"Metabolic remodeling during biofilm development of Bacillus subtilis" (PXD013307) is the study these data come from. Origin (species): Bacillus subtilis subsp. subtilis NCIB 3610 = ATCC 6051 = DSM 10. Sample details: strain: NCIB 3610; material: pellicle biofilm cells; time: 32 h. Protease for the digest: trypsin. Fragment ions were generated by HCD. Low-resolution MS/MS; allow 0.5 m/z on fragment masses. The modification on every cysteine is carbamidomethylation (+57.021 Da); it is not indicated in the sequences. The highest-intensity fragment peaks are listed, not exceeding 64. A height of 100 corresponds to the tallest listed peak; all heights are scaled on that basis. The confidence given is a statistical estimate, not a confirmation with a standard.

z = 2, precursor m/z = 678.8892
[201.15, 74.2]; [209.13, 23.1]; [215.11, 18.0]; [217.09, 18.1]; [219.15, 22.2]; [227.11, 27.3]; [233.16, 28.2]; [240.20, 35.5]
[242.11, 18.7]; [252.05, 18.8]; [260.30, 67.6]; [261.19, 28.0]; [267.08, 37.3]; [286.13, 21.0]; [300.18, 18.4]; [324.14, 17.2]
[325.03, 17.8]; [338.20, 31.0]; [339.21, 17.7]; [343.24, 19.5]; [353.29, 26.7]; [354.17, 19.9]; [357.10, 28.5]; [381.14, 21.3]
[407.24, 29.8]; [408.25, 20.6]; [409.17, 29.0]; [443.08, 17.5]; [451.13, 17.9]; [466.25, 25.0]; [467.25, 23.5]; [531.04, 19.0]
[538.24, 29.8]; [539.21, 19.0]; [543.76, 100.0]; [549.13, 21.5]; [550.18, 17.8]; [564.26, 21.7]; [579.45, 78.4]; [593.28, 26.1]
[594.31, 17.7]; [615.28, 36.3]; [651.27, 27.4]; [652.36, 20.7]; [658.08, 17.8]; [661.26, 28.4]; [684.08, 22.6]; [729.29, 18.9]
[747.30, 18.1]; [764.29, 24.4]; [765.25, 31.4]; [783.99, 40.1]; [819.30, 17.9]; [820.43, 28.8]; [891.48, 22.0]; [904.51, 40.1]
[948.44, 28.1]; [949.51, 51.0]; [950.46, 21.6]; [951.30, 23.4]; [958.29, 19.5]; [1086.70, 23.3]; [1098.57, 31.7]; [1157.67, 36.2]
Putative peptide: SIAHELLWFLK
Posterior probability: 99%
Chemical formula: C67H101N15O15; Error: +2.7 ppm; Explained intensity: 26%; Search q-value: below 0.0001; From protein: Thymidylate synthase 2 (thyA2, P11044); Location: 54-64; Neutral mass: 1355.764 Da
Marked peaks:
201.15: b2
242.11: y2-18
260.30: y2
381.14: a4
407.24: y3
409.17: b4
538.24: b5
543.76: y8^2+
593.28: y4
651.27: b6
764.29: b7
948.44: y7